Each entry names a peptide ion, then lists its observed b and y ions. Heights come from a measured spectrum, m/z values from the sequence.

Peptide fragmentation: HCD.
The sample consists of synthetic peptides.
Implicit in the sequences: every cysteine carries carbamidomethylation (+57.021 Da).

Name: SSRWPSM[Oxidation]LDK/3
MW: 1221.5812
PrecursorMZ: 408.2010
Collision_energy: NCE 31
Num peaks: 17
147.113 889 y1
175.071 120 b2
259.130 80 b4(2+)
262.140 989 y2
307.656 70 b5(2+)
331.172 999 b3
353.676 70 y6(2+)
375.224 649 y3
517.252 609 b4
522.259 260 y4
524.766 160 y8(2+)
568.282 330 y9(2+)
609.291 300 y5
614.305 50 b5
701.337 60 b6
706.344 130 y6
848.372 50 b7

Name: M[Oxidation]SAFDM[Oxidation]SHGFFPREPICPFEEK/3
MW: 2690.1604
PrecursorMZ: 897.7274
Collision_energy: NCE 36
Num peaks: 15
147.113 490 y1
235.075 999 b2
276.155 460 y2
306.112 569 b3
405.198 210 y3
552.266 90 y4
649.319 559 y5
774.879 130 y12(2+)
809.350 230 y6
848.414 90 y13(2+)
876.924 250 y14(2+)
945.454 330 y15(2+)
988.970 120 y16(2+)
1019.487 280 y8
1401.683 300 y11

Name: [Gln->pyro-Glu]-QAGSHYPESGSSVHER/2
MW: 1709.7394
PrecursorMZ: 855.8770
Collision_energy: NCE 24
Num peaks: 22
175.119 50 y1
304.162 20 y2
441.220 50 y3
464.189 390 b5
540.289 10 y4
624.286 40 y11(2+)
627.252 719 b6
692.816 100 y12(2+)
714.353 20 y6
736.332 20 y13(2+)
764.842 30 y14(2+)
771.374 60 y7
853.348 60 b8
858.406 90 y8
940.380 30 b9
987.449 30 y9
997.401 10 b10
1084.502 999 y10
1247.565 180 y11
1270.533 10 b13
1407.592 20 b14
1536.635 30 b15